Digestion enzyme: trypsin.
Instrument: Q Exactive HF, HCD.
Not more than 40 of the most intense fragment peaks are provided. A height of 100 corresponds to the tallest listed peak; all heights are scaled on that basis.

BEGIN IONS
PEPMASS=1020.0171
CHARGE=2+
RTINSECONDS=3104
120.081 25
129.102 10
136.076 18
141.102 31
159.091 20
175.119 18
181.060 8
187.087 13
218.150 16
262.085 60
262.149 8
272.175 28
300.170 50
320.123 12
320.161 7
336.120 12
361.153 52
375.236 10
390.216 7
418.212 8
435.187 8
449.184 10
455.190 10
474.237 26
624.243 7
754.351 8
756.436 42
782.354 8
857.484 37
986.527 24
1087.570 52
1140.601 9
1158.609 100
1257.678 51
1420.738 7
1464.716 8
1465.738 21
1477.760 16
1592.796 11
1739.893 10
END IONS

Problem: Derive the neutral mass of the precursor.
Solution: From (m/z − 1.00728) × 2 we get 2038.020 Da.

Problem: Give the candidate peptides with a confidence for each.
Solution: LWFDGYVATETPANVLSR
Estimated probability: 99%
Lower-ranked matches: none found

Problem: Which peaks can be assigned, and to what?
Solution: 175.119 is y(1); 262.149 is y(2); 375.236 is y(3); 756.436 is y(7); 857.484 is y(8); 986.527 is y(9); 1087.570 is y(10); 1158.609 is y(11); 1257.678 is y(12); 1420.738 is y(13); 1477.760 is y(14); 1592.796 is y(15); 300.170 is b(2); 782.354 is b(6); 1140.601 is y(11)-H2O; 272.175 is a(2); 754.351 is a(6); 320.123 is int(FDG); 320.161 is int(GYV); 336.120 is int(DGY); 435.187 is int(DGYV); 449.184 is int(WFD); 120.081 is imm F; 136.076 is imm Y; 159.091 is imm W

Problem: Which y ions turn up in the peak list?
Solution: y1, y2, y3, y7, y8, y9, y10, y11, y12, y13, y14 and y15.

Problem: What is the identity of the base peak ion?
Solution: That peak, m/z 1158.609, is y(11): the last 11 residues (ATETPANVLSR), charge 1+.